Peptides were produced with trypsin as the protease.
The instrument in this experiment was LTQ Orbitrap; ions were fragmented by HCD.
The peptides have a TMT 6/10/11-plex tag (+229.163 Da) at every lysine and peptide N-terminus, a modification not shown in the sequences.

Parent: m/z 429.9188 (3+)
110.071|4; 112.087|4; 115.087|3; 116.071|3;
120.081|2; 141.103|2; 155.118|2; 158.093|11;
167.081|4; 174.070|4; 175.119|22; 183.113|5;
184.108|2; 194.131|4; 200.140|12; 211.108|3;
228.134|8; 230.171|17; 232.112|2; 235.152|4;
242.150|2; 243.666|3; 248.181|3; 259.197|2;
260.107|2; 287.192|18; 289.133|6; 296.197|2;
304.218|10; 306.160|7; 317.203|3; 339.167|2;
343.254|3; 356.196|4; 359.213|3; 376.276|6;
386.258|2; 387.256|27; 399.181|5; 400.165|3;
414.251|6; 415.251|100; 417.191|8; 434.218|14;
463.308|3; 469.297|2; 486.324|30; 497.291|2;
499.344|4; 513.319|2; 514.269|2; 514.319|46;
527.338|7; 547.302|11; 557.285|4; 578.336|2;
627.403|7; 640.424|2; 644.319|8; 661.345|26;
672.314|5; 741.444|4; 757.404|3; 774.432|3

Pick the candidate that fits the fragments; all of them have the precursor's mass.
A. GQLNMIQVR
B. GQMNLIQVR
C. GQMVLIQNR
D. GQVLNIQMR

GQVLNIQMR, listed as D. Matching b and y ions: 3 for A, 3 for B, 3 for C and 11 for D.

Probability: 0.99
Peaks accounted for: 112.09 [R-NH3 immonium], 158.09 [y1-NH3], 175.12 [y1], 200.14 [QV-CO internal], 228.13 [QV internal], 230.17 [intact tag], 232.11 [QM-CO internal], 242.15 [IQ internal], 259.20 [a1], 260.11 [QM internal], 287.19 [b1], 289.13 [y2-NH3], 306.16 [y2], 356.20 [NIQ internal], 387.26 [a2], 415.25 [b2], 417.19 [y3-NH3], 434.22 [y3], 486.32 [a3], 497.29 [b3-NH3], 514.32 [b3], 547.30 [y4], 627.40 [b4], 644.32 [y5-NH3], 661.35 [y5], 741.44 [b5], 757.40 [y6-NH3], 774.43 [y6]